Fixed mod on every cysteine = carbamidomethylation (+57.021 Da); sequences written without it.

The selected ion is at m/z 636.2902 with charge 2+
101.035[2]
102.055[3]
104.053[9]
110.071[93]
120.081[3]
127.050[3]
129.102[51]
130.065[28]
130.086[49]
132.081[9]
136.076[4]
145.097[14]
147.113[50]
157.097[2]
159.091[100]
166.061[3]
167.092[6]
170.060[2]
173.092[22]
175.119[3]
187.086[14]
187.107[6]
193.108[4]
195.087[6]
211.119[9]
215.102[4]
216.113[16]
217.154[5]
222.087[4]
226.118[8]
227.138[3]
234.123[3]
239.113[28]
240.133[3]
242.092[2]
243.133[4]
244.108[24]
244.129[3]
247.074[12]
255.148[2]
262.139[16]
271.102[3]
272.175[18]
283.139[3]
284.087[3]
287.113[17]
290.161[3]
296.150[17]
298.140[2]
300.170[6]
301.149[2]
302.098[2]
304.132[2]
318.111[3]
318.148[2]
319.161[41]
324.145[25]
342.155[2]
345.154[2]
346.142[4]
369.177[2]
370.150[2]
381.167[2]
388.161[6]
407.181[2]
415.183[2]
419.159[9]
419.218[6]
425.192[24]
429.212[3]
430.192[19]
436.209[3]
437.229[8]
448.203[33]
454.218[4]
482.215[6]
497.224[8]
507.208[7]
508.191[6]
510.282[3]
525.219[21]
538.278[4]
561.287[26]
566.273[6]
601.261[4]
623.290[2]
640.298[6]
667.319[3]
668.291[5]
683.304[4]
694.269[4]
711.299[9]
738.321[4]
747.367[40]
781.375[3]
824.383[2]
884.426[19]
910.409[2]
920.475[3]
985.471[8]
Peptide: (carb)-GWTHWIEGDK (99%)
Modified residues: carbamylation on the N-terminus; Formula: C58H78N16O17; Precursor error: -5.7 ppm; Matched intensity: 71%; Order not fixed by the main ion series: none
Fragment ions:
ion	m/z
y1	147.113
y2	262.139
y3	319.161
y4	448.203
y5	561.287
y6	747.367
y7	884.426
y8	985.471
b1	101.035
b2	287.113
b3	388.161
b4	525.219
b5	711.299
b6	824.383
y1-18	129.102
y1-17	130.086
y2-18	244.129
y3-18	301.149
y4-18	430.192
b3-18	370.150
b4-18	507.208
a4	497.224
a5	683.304
int(TH-28)	211.119
int(TH)	239.113
int(IE)	243.133
int(WI-28)	272.175
int(EGD-18)	284.087
int(HW-28)	296.150
int(WI)	300.170
int(EGD)	302.098
int(HW)	324.145
int(WTH-18)	407.181
int(IEGD)	415.183
int(WTH)	425.192
int(WIE)	429.212
int(HWI)	437.229
int(THWI)	538.278
int(HWIE)	566.273
imm E	102.055
imm H	110.071
imm W	159.091

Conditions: Organism(s): Homo sapiens. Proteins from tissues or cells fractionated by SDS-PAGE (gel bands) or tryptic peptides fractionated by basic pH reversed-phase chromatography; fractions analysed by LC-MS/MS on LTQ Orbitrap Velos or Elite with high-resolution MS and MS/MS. Sample conditions: clinical group: histologically normal; time: adult; material: monocytes; extract: basic reversed-phase peptide fractionation; method: basic reversed-phase fractionation, LTQ Orbitrap Velos; fraction: 11. The digesting enzyme was trypsin. The fragmentation method was HCD.